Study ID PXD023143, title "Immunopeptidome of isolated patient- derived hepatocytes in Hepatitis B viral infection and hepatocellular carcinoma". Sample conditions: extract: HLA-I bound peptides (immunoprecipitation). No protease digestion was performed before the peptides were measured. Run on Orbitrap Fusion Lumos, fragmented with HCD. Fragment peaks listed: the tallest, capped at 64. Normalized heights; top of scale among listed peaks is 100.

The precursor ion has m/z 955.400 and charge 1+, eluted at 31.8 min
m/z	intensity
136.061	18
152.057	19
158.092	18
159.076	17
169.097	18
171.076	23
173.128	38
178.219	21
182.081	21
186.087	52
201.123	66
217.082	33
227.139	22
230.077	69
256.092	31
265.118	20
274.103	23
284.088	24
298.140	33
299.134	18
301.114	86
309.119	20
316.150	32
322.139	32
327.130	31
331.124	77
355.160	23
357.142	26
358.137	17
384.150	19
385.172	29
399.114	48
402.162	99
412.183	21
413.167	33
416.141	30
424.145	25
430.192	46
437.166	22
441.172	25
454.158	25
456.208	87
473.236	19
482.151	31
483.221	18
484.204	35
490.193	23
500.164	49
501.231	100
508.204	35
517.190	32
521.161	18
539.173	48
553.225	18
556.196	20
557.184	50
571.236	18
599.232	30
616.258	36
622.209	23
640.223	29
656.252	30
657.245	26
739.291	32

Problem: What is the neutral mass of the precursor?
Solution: 954.393 Da, i.e. (m/z − 1.00728) × 1.

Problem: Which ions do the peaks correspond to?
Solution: 501.231 [b5], 402.162 [TDNA internal], 301.114 [DNA internal], 331.124 [TDN internal], 201.123 [b2], 430.192 [b4], 173.128 [a2], 616.258 [b6], 484.204 [b5-NH3], 508.204 [y5-H2O], 413.167 [b4-NH3], 322.139 [y3-H2O], 316.150 [b3], 256.092 [DGT-H2O internal], 656.252 [b7-NH3], 416.141 [DNAD internal], 599.232 [b6-NH3], 274.103 [DGT internal], 437.166 [y4-H2O], 412.183 [b4-H2O], 182.081 [y1], 265.118 [y2-H2O], 473.236 [a5], 483.221 [b5-H2O], 358.137 [NADG internal]

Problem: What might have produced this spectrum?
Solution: VTDNADGTY, confident

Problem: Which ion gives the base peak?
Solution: The annotation at m/z 501.231 is b5, which stands for the first 5 residues (VTDNA), charge 1+.

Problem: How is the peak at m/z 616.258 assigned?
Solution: m/z 616.258 is b6: the first 6 residues (VTDNAD), charge 1+.